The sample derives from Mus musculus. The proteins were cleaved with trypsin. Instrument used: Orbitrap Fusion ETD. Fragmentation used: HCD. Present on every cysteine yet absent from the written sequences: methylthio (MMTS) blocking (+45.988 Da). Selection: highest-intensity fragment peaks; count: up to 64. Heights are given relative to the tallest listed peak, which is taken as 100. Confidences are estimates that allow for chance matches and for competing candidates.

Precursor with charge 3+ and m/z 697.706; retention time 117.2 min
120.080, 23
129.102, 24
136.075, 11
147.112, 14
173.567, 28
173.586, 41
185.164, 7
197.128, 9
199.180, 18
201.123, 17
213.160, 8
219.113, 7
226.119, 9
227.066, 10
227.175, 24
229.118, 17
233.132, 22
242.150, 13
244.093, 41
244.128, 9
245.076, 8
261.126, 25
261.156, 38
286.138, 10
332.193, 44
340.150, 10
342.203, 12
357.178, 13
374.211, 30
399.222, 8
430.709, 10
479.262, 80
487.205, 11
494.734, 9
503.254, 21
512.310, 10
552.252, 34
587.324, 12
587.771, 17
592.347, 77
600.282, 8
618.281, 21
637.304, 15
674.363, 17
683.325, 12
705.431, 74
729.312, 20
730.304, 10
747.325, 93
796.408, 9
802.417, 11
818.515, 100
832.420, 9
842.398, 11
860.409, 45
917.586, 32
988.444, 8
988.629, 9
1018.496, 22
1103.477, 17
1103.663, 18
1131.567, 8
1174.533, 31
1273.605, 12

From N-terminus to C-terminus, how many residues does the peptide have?
It has 18 residues.

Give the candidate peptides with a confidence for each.
M(+15.99)LLEDELQDAVLLLFANK
Confidence: 99%

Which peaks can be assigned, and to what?
120.080 -> Imm-F | 129.102 -> y1-H2O | 147.112 -> y1 | 185.164 -> int(VL-CO) | 197.128 -> b2-CH4SO | 199.180 -> int(LL-CO) | 213.160 -> int(VL) | 219.113 -> int(FA) | 227.066 -> int(ED-H2O) | 227.175 -> int(LL) | 233.132 -> a2 | 242.150 -> int(LQ) | 244.093 -> int(QD) | 244.128 -> y2-NH3 | 245.076 -> int(ED) | 261.126 -> b2 | 261.156 -> y2 | 286.138 -> int(DAV) | 332.193 -> y3 | 357.178 -> int(LQD) | 374.211 -> b3 | 399.222 -> int(DAVL) | 479.262 -> y4 | 487.205 -> int(LEDE) | 503.254 -> b4 | 592.347 -> y5 | 618.281 -> b5 | 683.325 -> b6-CH4SO | 705.431 -> y6 | 729.312 -> b6-H2O | 747.325 -> b6 | 796.408 -> b7-CH4SO | 818.515 -> y7 | 842.398 -> b7-H2O | 860.409 -> b7 | 917.586 -> y8 | 988.629 -> y9 | 1174.533 -> b10 | 1273.605 -> b11